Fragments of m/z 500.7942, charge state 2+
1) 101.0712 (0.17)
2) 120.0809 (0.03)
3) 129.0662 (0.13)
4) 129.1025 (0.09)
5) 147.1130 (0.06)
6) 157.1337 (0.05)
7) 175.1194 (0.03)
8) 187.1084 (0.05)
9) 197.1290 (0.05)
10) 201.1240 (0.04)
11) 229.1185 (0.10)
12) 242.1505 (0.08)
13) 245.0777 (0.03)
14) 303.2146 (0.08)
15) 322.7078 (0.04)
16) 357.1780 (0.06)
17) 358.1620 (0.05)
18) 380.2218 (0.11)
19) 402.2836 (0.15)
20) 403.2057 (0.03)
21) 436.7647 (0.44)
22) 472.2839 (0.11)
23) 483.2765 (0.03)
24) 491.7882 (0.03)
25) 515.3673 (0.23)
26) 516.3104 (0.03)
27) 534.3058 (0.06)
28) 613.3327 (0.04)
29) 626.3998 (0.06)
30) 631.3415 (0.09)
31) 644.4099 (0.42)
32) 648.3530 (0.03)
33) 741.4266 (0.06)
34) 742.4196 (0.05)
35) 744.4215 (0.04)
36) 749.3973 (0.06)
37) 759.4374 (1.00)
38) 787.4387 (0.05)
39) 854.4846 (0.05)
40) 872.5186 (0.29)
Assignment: GALDELVRK
Confidence in the match: very high
Mods: none | Theoretical neutral mass: 999.5713 Da | Precursor error: +2.5 ppm | Explained intensity: 83% | Backbone bonds with an ion: 8 of 8 | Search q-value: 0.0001 | From protein: Transcription elongation factor Spt5 (spt5, Q6LXB8) | Protein positions: 51-59 | Taxon: Methanococcus maripaludis
Fragment ions: 147.1130 -> y1 | 303.2146 -> y2 | 402.2836 -> y3 | 515.3673 -> y4 | 644.4099 -> y5 | 322.7078 -> y5++ | 759.4374 -> y6 | 380.2218 -> y6++ | 872.5186 -> y7 | 436.7647 -> y7++ | 472.2839 -> y8++ | 129.0662 -> b2 | 242.1505 -> b3 | 357.1780 -> b4 | 129.1025 -> y1-H2O | 626.3998 -> y5-H2O | 741.4266 -> y6-H2O | 101.0712 -> a2 | 491.7882 -> precursor-H2O++ | 201.1240 -> internal LD-CO | 229.1185 -> internal LD | 245.0777 -> internal DE | 358.1620 -> internal LDE

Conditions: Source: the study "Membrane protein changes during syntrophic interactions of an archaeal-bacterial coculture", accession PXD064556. Organisms in this study: Nitratidesulfovibrio vulgaris str. Hildenborough and Methanococcus maripaludis S2. Protein cleavage by trypsin. Data were collected with HCD fragmentation on Orbitrap Exploris 480.